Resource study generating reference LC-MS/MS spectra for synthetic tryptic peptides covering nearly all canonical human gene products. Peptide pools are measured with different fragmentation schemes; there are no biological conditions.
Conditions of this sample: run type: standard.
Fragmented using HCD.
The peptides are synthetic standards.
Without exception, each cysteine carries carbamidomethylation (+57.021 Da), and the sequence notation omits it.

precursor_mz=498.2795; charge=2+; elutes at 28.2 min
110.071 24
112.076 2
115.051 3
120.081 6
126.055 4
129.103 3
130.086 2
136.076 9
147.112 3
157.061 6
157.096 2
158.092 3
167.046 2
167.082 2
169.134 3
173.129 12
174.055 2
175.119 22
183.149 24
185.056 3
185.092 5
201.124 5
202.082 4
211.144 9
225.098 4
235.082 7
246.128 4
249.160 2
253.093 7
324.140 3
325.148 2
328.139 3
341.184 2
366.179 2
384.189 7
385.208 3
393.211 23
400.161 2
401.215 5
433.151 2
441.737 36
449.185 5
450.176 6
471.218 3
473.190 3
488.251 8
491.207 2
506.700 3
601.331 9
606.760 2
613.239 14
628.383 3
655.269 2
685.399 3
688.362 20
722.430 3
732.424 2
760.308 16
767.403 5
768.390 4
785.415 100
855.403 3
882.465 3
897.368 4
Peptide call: LPPSLSPER
Probability correct: 99%
PTMs: none
Chemical formula: C44H74N12O14
Monoisotopic mass: 994.5447 Da
Explained intensity: 63%
Bond coverage: 7 of 8
Order not shown by the fragments: P7-E8
Peak labels:
y1: 175.119
y3: 401.215
y4: 488.251
y5: 601.331
y6: 688.362
y7: 785.415
y7^2+: 393.211
y8: 882.465
y8^2+: 441.737
b2: 211.144
y1-NH3: 158.092
y3-NH3: 384.189
y4-NH3: 471.218
y7-H2O: 767.403
y7-NH3: 768.390
a2: 183.149
PS-CO internal: 157.096
PS-H2O internal: 167.082
SL-CO internal: 173.129
PS internal: 185.092
SL internal: 201.124
PSLS internal: 385.208